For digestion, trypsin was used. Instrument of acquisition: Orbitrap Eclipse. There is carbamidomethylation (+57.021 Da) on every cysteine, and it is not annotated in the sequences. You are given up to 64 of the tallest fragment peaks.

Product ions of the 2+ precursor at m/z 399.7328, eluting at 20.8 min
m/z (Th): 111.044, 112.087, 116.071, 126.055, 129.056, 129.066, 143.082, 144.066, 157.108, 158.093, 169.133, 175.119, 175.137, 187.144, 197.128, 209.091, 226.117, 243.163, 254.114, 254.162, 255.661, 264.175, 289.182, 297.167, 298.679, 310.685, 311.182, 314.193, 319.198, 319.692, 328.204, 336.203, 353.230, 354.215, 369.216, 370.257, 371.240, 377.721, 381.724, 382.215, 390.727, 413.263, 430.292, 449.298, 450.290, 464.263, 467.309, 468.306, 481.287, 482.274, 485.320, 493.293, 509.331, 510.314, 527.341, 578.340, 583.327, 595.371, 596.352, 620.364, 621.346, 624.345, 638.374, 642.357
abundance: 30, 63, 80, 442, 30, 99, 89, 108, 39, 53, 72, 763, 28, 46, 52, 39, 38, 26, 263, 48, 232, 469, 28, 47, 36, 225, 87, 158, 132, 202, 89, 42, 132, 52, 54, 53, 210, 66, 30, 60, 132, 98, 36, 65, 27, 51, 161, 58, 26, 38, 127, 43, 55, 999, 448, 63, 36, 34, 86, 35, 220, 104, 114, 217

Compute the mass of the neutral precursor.
Computed: 797.451 Da. Method: (m/z − 1.00728) × 2.

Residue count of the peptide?
Its length is 7 residues.

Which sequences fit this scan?
* RPPVSSR: 90%

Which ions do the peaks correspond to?
175.119 -> y1 | 642.357 -> y6 | 390.727 -> precursor-H2O²⁺ | 624.345 -> b6 | 596.352 -> a6 | 112.087 -> immonium R-NH3 | 158.093 -> y1-NH3 | 254.162 -> b2 | 157.108 -> y1-H2O

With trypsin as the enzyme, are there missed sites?
Zero missed sites.

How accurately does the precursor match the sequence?
The error is +0.3 ppm relative to the theoretical m/z of 399.7327.

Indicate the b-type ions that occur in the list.
b2 and b6.